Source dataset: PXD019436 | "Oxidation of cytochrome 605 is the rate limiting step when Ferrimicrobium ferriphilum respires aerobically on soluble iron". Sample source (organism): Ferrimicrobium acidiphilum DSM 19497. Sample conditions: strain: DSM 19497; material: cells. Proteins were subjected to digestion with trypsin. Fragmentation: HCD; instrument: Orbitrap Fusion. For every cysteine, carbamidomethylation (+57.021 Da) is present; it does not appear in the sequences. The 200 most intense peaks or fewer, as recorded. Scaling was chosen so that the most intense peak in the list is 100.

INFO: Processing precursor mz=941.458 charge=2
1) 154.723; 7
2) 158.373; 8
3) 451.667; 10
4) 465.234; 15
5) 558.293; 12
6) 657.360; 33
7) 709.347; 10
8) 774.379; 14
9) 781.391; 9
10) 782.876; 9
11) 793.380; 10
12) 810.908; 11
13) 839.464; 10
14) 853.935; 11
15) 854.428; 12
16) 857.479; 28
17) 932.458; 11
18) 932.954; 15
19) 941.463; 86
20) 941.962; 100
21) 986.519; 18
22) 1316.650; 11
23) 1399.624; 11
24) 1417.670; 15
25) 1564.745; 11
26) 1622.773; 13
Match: VGKDGTVTVEESNTFGLE - 0.90
Bond coverage: 7 of 17; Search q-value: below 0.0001; Protein: Chaperonin GroEL (groEL2, A0A0D8FX83); Residues: 167-184; Protein's organism: Ferrimicrobium acidiphilum; Precursor neutral mass: 1880.901 Da; Termini: one end was not made by the enzyme
Peak annotations: parent(2+) isotope = 941.96; parent(2+) = 941.46; b7 = 657.36; b9 = 857.48; b10 = 986.52; b14 = 1417.67; parent-17(2+) = 932.95; y4 = 465.23; b15-17(2+) = 774.38; b6 = 558.29; b15 = 1564.75; parent-18(2+) = 932.46; b13 = 1316.65; b14(2+) = 709.35; b9-18 = 839.46; b15(2+) = 782.88